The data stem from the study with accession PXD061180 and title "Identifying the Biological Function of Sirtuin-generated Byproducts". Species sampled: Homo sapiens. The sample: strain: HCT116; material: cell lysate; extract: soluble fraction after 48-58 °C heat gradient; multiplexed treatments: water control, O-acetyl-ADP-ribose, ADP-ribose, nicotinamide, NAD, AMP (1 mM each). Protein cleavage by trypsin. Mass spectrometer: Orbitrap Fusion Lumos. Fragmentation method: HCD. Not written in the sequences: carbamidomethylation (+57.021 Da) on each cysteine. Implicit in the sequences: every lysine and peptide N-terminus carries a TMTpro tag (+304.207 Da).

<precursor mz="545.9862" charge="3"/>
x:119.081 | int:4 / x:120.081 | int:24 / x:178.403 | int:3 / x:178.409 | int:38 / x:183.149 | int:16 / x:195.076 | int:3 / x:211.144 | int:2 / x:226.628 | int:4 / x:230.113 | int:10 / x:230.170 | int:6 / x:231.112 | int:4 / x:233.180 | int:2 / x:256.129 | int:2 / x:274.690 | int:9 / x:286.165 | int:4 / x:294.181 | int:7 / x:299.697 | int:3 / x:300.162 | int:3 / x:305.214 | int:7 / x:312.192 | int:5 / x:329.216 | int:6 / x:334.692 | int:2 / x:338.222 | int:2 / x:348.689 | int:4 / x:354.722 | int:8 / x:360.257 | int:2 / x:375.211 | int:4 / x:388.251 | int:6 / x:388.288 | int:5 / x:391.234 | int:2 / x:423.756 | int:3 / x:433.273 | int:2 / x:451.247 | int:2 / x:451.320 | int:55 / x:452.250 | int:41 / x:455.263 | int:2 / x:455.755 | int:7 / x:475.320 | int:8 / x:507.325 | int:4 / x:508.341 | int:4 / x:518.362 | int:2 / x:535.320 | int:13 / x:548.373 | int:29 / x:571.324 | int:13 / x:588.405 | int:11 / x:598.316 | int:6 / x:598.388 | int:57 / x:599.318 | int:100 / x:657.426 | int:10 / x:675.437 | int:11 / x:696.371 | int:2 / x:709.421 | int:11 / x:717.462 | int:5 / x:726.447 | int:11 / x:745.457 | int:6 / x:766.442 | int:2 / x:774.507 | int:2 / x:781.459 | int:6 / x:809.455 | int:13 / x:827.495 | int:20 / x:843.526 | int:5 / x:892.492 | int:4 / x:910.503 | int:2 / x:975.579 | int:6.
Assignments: 451.320: y1; 598.388: y2; 299.697: y2^2; 726.447: y3; 827.495: y4; 452.250: b1; 599.318: b2; 696.371: b3; 809.455: b4; 910.503: b5; 709.421: y3-NH3; 535.320: b2-CH4SO; 745.457: b4-CH4SO; 892.492: b5-H2O; 571.324: a2; 781.459: a4; 183.149: int(PI-CO); 211.144: int(PI); 230.113: int(TQ); 294.181: int(PIT-H2O); 312.192: int(PIT); 120.081: immonium F; 305.214: intact tag
Ranked matches:
1. M(+15.99)FPITQFK (confidence 99%)
Modified residues: oxidation on M1
Elemental formula: C65[13C]14H124N12[15N]4O18S
Calculated mass: 1634.9351 Da
Matched intensity: 64%
Backbone bonds with an ion: 7 of 7
From protein: DCC-interacting protein 13-alpha (APPL1, Q9UKG1)
Species: Homo sapiens
Neutral mass: 1634.937 Da
Peptide ends: one end was not made by the enzyme